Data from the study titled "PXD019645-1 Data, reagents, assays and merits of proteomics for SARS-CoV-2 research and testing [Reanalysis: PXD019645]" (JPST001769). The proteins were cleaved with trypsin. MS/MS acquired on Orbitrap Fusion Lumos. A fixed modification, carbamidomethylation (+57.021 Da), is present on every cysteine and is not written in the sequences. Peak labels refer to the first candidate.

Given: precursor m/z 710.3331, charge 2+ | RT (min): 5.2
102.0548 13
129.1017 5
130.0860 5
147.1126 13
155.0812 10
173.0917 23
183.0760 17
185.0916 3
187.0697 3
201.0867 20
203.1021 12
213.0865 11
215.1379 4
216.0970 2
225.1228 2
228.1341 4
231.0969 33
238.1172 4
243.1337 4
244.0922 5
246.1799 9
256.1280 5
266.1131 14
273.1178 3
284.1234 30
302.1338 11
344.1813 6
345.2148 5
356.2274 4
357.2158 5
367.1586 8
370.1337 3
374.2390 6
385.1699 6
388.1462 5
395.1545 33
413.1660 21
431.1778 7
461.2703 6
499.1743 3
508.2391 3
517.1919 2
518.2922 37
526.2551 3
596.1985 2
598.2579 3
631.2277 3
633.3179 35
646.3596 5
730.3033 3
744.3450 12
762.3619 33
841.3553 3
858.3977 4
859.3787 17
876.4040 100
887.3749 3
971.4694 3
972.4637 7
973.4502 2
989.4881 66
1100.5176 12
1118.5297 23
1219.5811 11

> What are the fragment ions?
147.1126 is y(1) +K, 246.1799 is y(2) +V, 374.2390 is y(3) +Q, 461.2703 is y(4) +S, 518.2922 is y(5) +G, 633.3179 is y(6) +D, 762.3619 is y(7) +E, 876.4040 is y(8) +N, 989.4881 is y(9) +L, 1118.5297 is y(10) +E, 1219.5811 is y(11) +T, 201.0867 is b(2) +EA, 302.1338 is b(3) +T, 431.1778 is b(4) +E, 129.1017 is y(1)-H2O, 130.0860 is y(1)-NH3, 356.2274 is y(3)-H2O, 357.2158 is y(3)-NH3, 744.3450 is y(7)-H2O, 858.3977 is y(8)-H2O, 859.3787 is y(8)-NH3, 971.4694 is y(9)-H2O, 972.4637 is y(9)-NH3, 1100.5176 is y(10)-H2O, 183.0760 is b(2)-H2O, 284.1234 is b(3)-H2O, 413.1660 is b(4)-H2O, 526.2551 is b(5)-H2O, 102.0548 is a(1), 173.0917 is a(2), 203.1021 is int TE-CO, 213.0865 is int TE-H2O, 215.1379 is int EL-CO, 216.0970 is int SQ, 225.1228 is int EL-H2O, 228.1341 is int LN, 231.0969 is int TE, 243.1337 is int EL, 244.0922 is int NE, 273.1178 is int GSQ, 344.1813 is int TEL, 388.1462 is int DGSQ

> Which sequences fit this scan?
EATELNEDGSQVK
Confidence: almost certain, 99%
Lower-ranked matches: none close